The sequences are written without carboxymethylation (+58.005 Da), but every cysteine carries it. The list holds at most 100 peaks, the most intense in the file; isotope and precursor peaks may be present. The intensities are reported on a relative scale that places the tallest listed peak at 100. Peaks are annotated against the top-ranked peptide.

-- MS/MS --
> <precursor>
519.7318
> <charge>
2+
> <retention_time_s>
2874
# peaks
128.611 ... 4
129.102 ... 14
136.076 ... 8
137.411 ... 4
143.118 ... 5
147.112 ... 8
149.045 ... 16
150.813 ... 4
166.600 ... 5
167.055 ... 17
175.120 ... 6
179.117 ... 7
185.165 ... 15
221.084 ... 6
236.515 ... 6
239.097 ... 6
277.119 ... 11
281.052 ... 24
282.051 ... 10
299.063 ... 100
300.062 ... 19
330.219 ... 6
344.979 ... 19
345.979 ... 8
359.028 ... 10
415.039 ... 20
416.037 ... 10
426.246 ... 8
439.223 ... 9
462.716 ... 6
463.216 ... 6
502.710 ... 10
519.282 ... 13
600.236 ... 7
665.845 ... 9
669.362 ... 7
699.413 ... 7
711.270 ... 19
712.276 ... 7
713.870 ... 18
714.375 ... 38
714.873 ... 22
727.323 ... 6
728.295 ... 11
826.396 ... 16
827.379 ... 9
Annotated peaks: y1-H2O 129.102, imm. Y 136.076, y1 147.112, b4 439.223, y7²⁺ 462.716, y7²⁺ iso1 463.216, b5 600.236, y5-NH3 711.270, y5-NH3 iso1 712.276, y5 728.295
Ranked matches:
- NPVQCYEK, fairly confident, 90%
Theoretical neutral mass: 1037.4488 Da | Share of listed intensity explained: 16% | Protein's organism: Homo sapiens | Measured neutral mass: 1037.449 Da | Residues whose order the peaks leave open: P2-V3, Y6-E7

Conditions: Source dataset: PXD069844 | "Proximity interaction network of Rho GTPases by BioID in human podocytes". The sample was prepared from Homo sapiens. Recorded for this sample: material: immortalized podocytes, streptavidin pulldown. The protease used was trypsin. Instrument used: Orbitrap Fusion.